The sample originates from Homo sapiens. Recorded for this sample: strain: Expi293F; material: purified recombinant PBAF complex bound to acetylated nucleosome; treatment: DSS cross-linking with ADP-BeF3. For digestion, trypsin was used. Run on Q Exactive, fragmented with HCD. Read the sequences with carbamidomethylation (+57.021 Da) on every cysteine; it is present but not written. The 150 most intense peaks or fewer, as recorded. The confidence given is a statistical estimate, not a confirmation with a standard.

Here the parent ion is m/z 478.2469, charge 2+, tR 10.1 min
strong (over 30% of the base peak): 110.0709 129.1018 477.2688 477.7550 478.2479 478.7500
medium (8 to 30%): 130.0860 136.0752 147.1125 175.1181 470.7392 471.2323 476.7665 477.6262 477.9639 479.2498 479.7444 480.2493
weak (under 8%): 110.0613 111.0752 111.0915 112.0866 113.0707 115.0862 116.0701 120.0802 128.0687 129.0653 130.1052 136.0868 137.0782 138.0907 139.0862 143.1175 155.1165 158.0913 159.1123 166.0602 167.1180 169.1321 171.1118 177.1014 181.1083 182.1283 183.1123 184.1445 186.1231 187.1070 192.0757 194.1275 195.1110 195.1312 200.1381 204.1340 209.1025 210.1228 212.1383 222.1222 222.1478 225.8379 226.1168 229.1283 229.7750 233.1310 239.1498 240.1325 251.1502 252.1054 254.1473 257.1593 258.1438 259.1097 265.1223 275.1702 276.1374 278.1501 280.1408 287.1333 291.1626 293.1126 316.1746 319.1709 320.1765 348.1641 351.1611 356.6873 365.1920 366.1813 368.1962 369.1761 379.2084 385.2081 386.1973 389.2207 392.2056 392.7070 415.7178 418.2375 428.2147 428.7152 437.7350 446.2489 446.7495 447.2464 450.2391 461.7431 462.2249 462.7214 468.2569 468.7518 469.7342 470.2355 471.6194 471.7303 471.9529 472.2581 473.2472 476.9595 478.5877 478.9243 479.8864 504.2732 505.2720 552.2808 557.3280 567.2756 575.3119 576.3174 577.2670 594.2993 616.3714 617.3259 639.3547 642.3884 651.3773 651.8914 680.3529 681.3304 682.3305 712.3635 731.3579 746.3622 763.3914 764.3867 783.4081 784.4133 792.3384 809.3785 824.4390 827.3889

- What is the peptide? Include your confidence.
  - KM[Oxidation]IYEQK	near certain

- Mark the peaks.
  parent^2+ 478.2479 | parent^2+ iso1 478.7500 | y1-18 129.1018 | parent^2+ iso2 479.2498 | y1-17 130.0860 | y1 147.1125 | imm(Y) 136.0752 | y2-17 258.1438 | parent-64^2+ 446.2489 | parent-17^2+ 469.7342 | b2-64 212.1383 | y2 275.1702 | y2-18 257.1593 | y1-18 iso1 130.1052 | parent-17^2+ iso1 470.2355 | y6-64 763.3914 | b5 681.3304 | y4 567.2756 | y6 827.3889 | y5 680.3529 | parent-64^2+ iso1 446.7495 | y3-18 386.1973 | b5 iso1 682.3305 | b6 809.3785 | b2 276.1374 | imm(Y) iso1 137.0782 | b2-17 259.1097 | b3 389.2207 | b5-64 617.3259 | b4 552.2808